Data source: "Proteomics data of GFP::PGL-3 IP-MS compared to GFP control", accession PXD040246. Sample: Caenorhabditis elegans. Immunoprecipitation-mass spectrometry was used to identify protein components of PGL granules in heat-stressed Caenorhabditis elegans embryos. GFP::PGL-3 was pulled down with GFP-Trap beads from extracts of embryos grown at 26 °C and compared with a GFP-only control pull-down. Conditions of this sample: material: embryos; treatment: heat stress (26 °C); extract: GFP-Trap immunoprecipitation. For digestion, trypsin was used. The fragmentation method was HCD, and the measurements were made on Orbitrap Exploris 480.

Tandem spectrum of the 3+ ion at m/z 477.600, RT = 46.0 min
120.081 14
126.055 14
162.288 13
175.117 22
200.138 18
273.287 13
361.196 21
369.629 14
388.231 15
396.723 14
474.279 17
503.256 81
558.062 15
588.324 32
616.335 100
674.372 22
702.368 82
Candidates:
- RGFLNNLIDNVR	0.99
Molecular formula: C62H103N21O18
Theoretical neutral mass: 1429.7790 Da
Matched intensity: 80%
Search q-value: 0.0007
Protein's organism: Caenorhabditis elegans
Measured neutral mass: 1429.778 Da
Labelled peaks:
120.081: F immonium
175.117: y1
361.196: b3
388.231: y3
474.279: b4
503.256: y4
588.324: b5
616.335: y5
674.372: a6
702.368: b6